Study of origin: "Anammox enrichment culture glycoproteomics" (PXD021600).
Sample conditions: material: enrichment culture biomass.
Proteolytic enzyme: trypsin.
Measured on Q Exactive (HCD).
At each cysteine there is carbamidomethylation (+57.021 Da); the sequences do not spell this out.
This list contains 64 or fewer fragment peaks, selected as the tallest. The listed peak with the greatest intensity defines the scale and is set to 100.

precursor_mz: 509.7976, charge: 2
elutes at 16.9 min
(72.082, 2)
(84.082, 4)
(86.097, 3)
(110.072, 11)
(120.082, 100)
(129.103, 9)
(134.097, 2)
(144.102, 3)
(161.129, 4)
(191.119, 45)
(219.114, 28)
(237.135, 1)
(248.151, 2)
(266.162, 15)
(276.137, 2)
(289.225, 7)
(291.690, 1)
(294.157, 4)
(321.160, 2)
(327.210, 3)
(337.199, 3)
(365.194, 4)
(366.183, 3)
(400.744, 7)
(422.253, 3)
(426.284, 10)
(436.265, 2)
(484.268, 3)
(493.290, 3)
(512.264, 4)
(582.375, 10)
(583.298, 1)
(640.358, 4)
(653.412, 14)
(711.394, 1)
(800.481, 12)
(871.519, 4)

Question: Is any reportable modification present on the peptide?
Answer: Modifications to report: none.

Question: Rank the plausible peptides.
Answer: FAFAGIHKK (confidence 99%)

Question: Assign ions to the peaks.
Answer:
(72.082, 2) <?>
(84.082, 4) <immonium K-NH3>
(86.097, 3) <immonium L/I>
(110.072, 11) <immonium H>
(120.082, 100) <immonium F>
(129.103, 9) <y1-H2O>
(134.097, 2) <?>
(144.102, 3) <?>
(161.129, 4) <?>
(191.119, 45) <a2>
(219.114, 28) <b2>
(237.135, 1) <?>
(248.151, 2) <?>
(266.162, 15) <int. HK>
(276.137, 2) <int. FAG>
(289.225, 7) <?>
(291.690, 1) <y5++>
(294.157, 4) <?>
(321.160, 2) <?>
(327.210, 3) <y6++>
(337.199, 3) <?>
(365.194, 4) <?>
(366.183, 3) <b3>
(400.744, 7) <y7++>
(422.253, 3) <?>
(426.284, 10) <?>
(436.265, 2) <y8++>
(484.268, 3) <?>
(493.290, 3) <?>
(512.264, 4) <?>
(582.375, 10) <y5>
(583.298, 1) <?>
(640.358, 4) <?>
(653.412, 14) <y6>
(711.394, 1) <?>
(800.481, 12) <y7>
(871.519, 4) <y8>

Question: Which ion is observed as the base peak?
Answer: At m/z 120.082 the ion is immonium F, which denotes the immonium ion of phenylalanine.

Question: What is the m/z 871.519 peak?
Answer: The peak at m/z 871.519 is assigned to y8, which represents the last 8 residues (AFAGIHKK), charge 1+.

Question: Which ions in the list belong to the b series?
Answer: b2 and b3.